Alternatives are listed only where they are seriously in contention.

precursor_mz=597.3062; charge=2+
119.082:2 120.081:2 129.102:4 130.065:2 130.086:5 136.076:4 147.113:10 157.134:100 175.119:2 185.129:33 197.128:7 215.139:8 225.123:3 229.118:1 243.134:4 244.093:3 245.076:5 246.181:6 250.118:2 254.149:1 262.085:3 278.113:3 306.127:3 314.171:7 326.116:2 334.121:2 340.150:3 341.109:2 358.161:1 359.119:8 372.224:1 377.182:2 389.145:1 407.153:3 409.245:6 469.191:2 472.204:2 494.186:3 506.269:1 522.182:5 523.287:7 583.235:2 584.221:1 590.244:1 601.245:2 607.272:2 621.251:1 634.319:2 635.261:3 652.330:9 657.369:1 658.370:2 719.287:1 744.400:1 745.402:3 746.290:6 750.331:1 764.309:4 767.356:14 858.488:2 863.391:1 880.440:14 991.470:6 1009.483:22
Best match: AIELDENYVK - medium, 65%; else ALELDENYVK - very low, 35%
The I/L forms fit the peaks equally well.
Measured neutral mass: 1192.598 Da
Explained peaks, taking the likeliest candidate:
119.082 2 unknown
120.081 2 unknown
129.102 4 y1-18
130.065 2 unknown
130.086 5 y1-17
136.076 4 Imm-Y
147.113 10 y1
157.134 100 a2
175.119 2 unknown
185.129 33 b2
197.128 7 unknown
215.139 8 internal IE-28
225.123 3 internal IE-18
229.118 1 internal LD
243.134 4 internal IE
244.093 3 internal EN
245.076 5 internal DE
246.181 6 y2
250.118 2 internal NY-28
254.149 1 unknown
262.085 3 unknown
278.113 3 internal NY
306.127 3 unknown
314.171 7 b3
326.116 2 unknown
334.121 2 unknown
340.150 3 internal ELD-18
341.109 2 internal DEN-18
358.161 1 internal ELD
359.119 8 internal DEN
372.224 1 unknown
377.182 2 internal NYV
389.145 1 internal ENY-18
407.153 3 internal ENY
409.245 6 y3
469.191 2 unknown
472.204 2 internal LDEN
494.186 3 unknown
506.269 1 unknown
522.182 5 internal DENY
523.287 7 y4
583.235 2 unknown
584.221 1 unknown
590.244 1 unknown
601.245 2 unknown
607.272 2 unknown
621.251 1 unknown
634.319 2 y5-18
635.261 3 unknown
652.330 9 y5
657.369 1 unknown
658.370 2 unknown
719.287 1 unknown
744.400 1 unknown
745.402 3 unknown
746.290 6 unknown
750.331 1 y6-17
764.309 4 unknown
767.356 14 y6
858.488 2 unknown
863.391 1 unknown
880.440 14 y7
991.470 6 y8-18
1009.483 22 y8

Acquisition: The study's record names Spodoptera frugiperda and Trichoplusia ni. Sample details: strain: Sf21; material: cells; extract: tryptic peptides, high pH reversed-phase prefractionated; method: MaxQuant Andromeda peak list, HCD FTMS. Protease for the digest: trypsin. Peaks come from MaxQuant's processed lists, in which most multiply charged fragments are given as 1+.